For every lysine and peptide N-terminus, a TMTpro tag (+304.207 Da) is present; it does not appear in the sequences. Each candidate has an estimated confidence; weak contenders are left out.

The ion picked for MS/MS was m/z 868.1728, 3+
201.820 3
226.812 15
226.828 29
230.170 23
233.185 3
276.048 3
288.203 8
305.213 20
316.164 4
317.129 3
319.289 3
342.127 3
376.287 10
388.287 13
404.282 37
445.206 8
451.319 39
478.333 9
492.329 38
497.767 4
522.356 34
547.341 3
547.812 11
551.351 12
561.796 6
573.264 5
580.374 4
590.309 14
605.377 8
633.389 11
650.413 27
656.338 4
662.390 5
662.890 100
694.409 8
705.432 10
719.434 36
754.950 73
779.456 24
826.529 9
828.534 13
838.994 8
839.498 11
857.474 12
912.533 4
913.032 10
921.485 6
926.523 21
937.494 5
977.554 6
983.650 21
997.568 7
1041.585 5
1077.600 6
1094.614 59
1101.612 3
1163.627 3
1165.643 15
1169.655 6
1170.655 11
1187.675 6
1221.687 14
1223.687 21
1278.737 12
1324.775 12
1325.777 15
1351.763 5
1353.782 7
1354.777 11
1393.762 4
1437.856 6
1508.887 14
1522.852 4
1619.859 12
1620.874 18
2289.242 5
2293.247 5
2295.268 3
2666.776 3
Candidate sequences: {"VFKPEDIAPAFEQAK": "99%"}
Mods: only the fixed ones; Calculated mass: 2601.4988 Da; Share of listed intensity explained: 68%; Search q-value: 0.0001; Residues the ladder does not order: P4-E5
Fragment assignments:
662.89 → b6²⁺
754.95 → b8²⁺
1094.61 → y7
451.32 → y1
492.33 → b3²⁺
404.28 → b1
719.43 → b7²⁺
522.36 → y2
650.41 → y3
779.46 → y4
983.65 → b3
926.52 → y5
305.21 → tag ion
1620.87 → y12 isotope
1165.64 → y8
1325.78 → b6 isotope
1508.89 → b8
1619.86 → y12
1324.78 → b6
551.35 → b2
1278.74 → y9
547.81 → y7²⁺
839.50 → b10²⁺ isotope
633.39 → y3-NH3
376.29 → a1
838.99 → b10²⁺
605.38 → b5²⁺
445.21 → internal PAFE
997.57 → y6
1437.86 → b7
573.26 → internal PAFEQ
580.37 → internal FK
912.53 → b11²⁺
1393.76 → y10
316.16 → internal PAF
342.13 → internal PED

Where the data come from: The digesting enzyme was trypsin. The instrument used was Orbitrap Fusion Lumos.